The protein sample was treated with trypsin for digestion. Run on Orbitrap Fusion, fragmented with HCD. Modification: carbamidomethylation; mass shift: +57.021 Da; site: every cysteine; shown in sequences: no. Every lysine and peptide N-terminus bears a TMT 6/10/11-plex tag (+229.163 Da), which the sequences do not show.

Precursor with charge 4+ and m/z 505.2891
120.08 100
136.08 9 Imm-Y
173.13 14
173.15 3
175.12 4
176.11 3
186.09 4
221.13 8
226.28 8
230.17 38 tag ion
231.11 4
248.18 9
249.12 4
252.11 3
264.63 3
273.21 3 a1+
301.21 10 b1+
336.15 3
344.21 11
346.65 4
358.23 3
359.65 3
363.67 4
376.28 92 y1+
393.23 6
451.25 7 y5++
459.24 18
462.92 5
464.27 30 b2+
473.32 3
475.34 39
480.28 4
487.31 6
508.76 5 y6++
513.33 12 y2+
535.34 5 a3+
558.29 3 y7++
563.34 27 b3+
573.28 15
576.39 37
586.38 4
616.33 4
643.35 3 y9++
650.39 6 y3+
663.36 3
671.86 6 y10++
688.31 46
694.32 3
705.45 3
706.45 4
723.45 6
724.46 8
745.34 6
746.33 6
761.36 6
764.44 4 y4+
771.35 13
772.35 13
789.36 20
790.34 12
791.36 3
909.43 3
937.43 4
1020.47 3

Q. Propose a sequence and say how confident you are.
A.
#1 AYVIGGLVDHNHHK | very strong

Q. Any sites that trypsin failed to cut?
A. There are none.

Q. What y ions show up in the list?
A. y1, y2, y3, y4, y5, y6, y7, y9 and y10.

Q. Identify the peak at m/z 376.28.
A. The peak at m/z 376.28 comes from y1+, that is, the last residue (K), charge 1+.

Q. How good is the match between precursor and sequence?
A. m/z calculated: 505.2889. Resulting error: +0.5 ppm.